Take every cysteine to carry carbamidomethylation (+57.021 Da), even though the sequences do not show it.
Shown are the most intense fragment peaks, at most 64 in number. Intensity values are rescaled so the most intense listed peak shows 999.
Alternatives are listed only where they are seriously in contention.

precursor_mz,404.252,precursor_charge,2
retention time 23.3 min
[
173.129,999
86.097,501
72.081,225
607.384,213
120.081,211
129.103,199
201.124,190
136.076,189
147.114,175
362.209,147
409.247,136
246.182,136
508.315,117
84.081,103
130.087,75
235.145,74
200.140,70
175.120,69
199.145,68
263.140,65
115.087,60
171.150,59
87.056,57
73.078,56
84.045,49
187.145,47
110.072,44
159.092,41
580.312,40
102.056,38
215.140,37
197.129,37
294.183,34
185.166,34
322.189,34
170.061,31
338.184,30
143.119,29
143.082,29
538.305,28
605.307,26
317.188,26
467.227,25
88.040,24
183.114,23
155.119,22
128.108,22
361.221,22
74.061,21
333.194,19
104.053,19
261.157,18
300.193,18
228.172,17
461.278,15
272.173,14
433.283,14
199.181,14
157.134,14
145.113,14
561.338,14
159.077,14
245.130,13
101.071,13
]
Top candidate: SLVVYVK
Match confidence: very strong, 98%
Calculated monoisotopic mass: 806.4902 Da; Intensity explained: 72%; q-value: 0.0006; Neutral mass: 806.489 Da
Explained peaks:
mz,ion
173.129,a2
86.097,Imm-L/I
72.081,Imm-V
607.384,y5
129.103,y1-H2O
201.124,b2
136.076,Imm-Y
147.114,y1
362.209,internal VVY
409.247,y3
246.182,y2
508.315,y4
84.081,Imm-K-NH3
130.087,y1-NH3
235.145,internal VY-CO
199.145,internal VV
263.140,internal VY
171.150,internal VV-CO
183.114,b2-H2O
300.193,b3
228.172,y2-H2O
461.278,internal VVYV

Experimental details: Enzyme: trypsin. Instrument: Orbitrap Fusion Lumos, HCD.